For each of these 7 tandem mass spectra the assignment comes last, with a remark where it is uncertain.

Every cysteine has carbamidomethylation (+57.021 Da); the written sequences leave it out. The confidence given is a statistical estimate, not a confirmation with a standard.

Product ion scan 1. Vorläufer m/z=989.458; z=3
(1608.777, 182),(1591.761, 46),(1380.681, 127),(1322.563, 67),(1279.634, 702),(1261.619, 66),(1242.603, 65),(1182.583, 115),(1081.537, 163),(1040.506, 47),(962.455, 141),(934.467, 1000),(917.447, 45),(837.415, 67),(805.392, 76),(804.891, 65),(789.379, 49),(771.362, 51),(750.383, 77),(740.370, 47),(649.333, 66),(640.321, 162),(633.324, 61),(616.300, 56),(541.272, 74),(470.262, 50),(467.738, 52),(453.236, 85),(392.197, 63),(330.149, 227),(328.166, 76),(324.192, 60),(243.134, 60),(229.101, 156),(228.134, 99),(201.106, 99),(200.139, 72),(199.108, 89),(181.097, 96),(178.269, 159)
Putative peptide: QVLEYSS[+79.9663]PTATTPMTPTFPSTSGINMK (likely); or QVLEYS[+79.9663]SPTATTPMTPTFPSTSGINMK (unlikely)
Localization is not certain.
Ion assignments under the best match: 934.467 y9; 1279.634 y12; 330.149 internal TPM; 1608.777 y15; 1081.537 y10; 640.321 y12^2+; 229.101 internal PM; 1380.681 y13; 1182.583 y11; 228.134 b2; 201.106 internal PM-28; 181.097 internal PT-18; 199.108 internal PT; 453.236 b4-17; 750.383 y7; 805.392 y15^2+ M+1; 541.272 y10^2+; 200.139 a2; 837.415 y8; 1261.619 y12-18; 649.333 y6; 804.891 y15^2+; 392.197 y3; 633.324 b5; 243.134 internal LE; 324.192 b3-17; 616.300 b5-17; 467.738 y9^2+; 470.262 b4; 789.379 b7-98; 1040.506 y20^2+; 1591.761 y15-17; 917.447 y9-17

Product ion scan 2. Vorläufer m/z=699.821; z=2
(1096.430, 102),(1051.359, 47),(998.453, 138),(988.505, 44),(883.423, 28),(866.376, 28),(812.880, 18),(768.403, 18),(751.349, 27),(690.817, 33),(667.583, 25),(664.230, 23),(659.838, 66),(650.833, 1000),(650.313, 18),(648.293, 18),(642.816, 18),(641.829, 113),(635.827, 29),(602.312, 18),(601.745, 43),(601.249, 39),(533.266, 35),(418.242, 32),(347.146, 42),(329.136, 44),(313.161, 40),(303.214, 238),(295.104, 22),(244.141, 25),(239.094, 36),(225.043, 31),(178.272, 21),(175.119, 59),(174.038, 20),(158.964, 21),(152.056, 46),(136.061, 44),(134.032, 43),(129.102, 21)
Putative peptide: RSS[+79.9663]GALVDDDKR (probable); or RS[+79.9663]SGALVDDDKR (unlikely)
Localization is not certain.
Formula: C52H92N19O24P
Ion assignments under the best match: 650.833 prec-98^2+; 303.214 y2; 998.453 b10-98; 1096.430 b10; 175.119 y1; 988.505 y9; 313.161 b3-98; 533.266 y4; 690.817 prec-18^2+; 418.242 y3; 883.423 b9-98; 866.376 b8; 751.349 b7; 244.141 b2; 648.293 y5; 768.403 b8-98

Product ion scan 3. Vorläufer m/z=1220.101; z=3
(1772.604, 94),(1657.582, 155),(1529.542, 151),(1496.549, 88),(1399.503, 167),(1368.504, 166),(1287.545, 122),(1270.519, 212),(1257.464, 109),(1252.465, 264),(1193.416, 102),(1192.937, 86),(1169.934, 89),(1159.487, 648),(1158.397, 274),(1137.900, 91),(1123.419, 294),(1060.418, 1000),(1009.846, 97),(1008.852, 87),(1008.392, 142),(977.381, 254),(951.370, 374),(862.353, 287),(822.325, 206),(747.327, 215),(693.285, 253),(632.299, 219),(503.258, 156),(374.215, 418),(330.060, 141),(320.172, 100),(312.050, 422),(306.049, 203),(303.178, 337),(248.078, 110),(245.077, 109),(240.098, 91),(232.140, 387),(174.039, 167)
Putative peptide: YREEDEEGDEM[+15.9949]EEDEDEQQVT[+79.9663]DDDEEAAGR (confident)
Formula: C138H205N38O75PS
Ion assignments: 1060.418 y10-98; 1159.487 y11-98; 374.215 y4; 232.140 y2; 951.370 b7; 303.178 y3; 1123.419 b9; 862.353 y8; 1158.397 y10; 1252.465 b10; 977.381 y9; 693.285 b5; 632.299 y6; 747.327 y7; 822.325 b6; 1399.503 b11; 1368.504 y12-17; 503.258 y5; 1657.582 b13; 1529.542 b25-98^2+; 1008.392 b8; 1287.545 y12-98; 1257.464 y11; 245.077 internal ED; 320.172 b2; 1772.604 b14; 1496.549 y13-17; 1008.852 b16^2+

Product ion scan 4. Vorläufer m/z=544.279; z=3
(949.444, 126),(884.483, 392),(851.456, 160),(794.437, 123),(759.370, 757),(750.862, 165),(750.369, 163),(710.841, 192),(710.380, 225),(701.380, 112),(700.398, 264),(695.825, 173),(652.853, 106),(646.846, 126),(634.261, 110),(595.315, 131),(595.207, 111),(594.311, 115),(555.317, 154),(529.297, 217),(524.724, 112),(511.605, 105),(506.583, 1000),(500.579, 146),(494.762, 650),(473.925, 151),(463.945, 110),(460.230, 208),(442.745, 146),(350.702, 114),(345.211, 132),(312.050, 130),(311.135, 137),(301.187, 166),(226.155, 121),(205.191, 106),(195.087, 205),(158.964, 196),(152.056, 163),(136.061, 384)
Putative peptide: no confident match

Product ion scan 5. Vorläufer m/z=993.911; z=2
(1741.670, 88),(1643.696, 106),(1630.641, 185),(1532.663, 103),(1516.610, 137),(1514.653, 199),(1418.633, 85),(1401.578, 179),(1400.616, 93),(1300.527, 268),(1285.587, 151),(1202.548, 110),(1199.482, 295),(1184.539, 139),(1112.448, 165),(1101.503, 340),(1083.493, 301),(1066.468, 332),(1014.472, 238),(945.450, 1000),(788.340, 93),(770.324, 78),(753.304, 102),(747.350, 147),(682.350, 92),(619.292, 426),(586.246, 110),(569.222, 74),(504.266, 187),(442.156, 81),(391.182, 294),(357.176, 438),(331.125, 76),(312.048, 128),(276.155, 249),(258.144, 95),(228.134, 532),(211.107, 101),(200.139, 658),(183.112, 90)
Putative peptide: NLENDTTSS[+79.9663]PTQDLDEK (confident)
Formula: C76H124N21O39P
Ion assignments: 945.450 y8; 200.139 a2; 228.134 b2; 357.176 b3; 619.292 y5; 1101.503 y10-98; 1199.482 y10; 391.182 y3; 1300.527 y11; 276.155 y2; 1014.472 y9-98; 504.266 y4; 1630.641 y14; 1401.578 y12; 1112.448 y9; 747.350 y6; 1516.610 y13; 586.246 b5; 1202.548 y11-98; 1532.663 y14-98; 211.107 b2-17; 258.144 y2-18; 788.340 b7; 1741.670 y15-18; 1418.633 y13-98; 770.324 b7-18; 331.125 internal NDT; 569.222 b5-17

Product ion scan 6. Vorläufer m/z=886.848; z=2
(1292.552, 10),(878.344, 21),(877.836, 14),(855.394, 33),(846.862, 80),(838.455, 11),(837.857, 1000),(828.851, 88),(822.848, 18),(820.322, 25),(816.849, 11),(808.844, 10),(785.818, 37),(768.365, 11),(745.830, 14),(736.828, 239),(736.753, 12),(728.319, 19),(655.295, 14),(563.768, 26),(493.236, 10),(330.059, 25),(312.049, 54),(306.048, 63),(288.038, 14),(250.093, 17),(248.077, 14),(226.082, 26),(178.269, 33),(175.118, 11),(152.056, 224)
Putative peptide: no confident match

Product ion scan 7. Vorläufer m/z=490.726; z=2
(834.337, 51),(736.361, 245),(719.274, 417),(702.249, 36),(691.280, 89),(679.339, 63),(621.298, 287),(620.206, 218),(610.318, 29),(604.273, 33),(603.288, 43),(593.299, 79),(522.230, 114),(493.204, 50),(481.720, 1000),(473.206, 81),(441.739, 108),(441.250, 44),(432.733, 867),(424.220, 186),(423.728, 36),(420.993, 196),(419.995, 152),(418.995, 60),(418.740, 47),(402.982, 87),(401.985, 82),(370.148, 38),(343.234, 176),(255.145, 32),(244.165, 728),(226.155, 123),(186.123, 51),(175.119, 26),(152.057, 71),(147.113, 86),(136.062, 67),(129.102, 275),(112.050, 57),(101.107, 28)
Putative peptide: unknown

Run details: The study's record names Saccharomyces cerevisiae and Homo sapiens. The study asks how TORC1 controls dormant ribosomes held by the preservation factor Stm1 under rapamycin or nitrogen starvation, and whether TORC1 phosphorylates Stm1 on re-feeding; the mammalian ortholog SERBP1 is also studied. Recorded on Orbitrap Fusion Lumos.